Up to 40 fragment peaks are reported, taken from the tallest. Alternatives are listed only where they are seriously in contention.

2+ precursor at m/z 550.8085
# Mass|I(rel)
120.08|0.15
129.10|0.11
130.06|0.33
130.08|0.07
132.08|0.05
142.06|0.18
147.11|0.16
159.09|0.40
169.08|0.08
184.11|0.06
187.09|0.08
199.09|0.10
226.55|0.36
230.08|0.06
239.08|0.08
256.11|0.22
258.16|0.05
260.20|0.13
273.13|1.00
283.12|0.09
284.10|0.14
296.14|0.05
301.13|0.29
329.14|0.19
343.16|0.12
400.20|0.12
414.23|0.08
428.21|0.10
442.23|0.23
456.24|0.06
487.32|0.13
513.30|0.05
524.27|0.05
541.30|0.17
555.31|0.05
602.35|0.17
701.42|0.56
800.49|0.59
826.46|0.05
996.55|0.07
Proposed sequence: NWVVDNLIK
Confidence: 0.99
Mods: none | Calculated monoisotopic mass: 1099.6026 Da | Cleavages seen: 6 of 8 | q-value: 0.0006 | From protein: Anti-sigma factor antagonist (CBS1_02450, A0ABX5QQH5) | Protein positions: 29-37 | Taxon: Fervidobacterium changbaicum | Order not shown by the fragments: N1-W2, N6-L7
Peak annotations:
147.11,y1
260.20,y2
487.32,y4
602.35,y5
701.42,y6
800.49,y7
301.13,b2
400.20,b3
129.10,y1-18
130.08,y1-17
283.12,b2-18
284.10,b2-17
273.13,a2
230.08,internal-DN
329.14,internal-VDN
343.16,internal-DNL
428.21,internal-VVDN
442.23,internal-VDNL
456.24,internal-DNLI
159.09,W immonium

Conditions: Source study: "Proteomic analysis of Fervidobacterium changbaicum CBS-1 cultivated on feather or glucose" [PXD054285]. This sample is of Fervidobacterium changbaicum origin. Experimental condition: strain: CBS-1; genome: CP026721. Enzymatic digestion was performed using trypsin. The spectra were recorded on Orbitrap Exploris 480.